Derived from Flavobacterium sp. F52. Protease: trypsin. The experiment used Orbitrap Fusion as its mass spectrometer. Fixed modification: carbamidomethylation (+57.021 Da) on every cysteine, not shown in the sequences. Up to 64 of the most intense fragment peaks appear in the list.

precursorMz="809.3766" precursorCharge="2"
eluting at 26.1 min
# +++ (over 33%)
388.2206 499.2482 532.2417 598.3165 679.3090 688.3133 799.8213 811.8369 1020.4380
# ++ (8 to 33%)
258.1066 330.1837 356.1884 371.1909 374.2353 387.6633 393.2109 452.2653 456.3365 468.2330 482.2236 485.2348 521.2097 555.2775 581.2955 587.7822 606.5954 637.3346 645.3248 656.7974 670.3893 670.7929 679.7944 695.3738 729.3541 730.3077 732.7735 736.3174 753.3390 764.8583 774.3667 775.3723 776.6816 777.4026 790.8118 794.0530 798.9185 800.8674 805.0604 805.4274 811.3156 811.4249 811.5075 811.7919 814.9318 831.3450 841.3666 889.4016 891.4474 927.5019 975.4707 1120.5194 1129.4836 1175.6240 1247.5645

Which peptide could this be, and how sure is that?
IEQQVMDEINENR
Est. probability: 0.99

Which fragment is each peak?
- y8, 1020.4380
- y11++, 688.3133
- b5, 598.3165
- y4, 532.2417
- b4, 499.2482
- y11-H2O++, 679.3090
- p-NH3++, 800.8674
- b6, 729.3541
- b3, 371.1909
- y7, 889.4016
- y10, 1247.5645
- internal-EQQV, 485.2348
- internal-QQV, 356.1884
- y5, 645.3248
- y11-NH3++, 679.7944
- internal-EQ, 258.1066
- y6, 774.3667
- b5-NH3, 581.2955
- b4-NH3, 482.2236

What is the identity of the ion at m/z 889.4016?
At m/z 889.4016: y7, corresponding to the last 7 residues (DEINENR), charge 1+.

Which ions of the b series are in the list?
b3, b4, b5 and b6.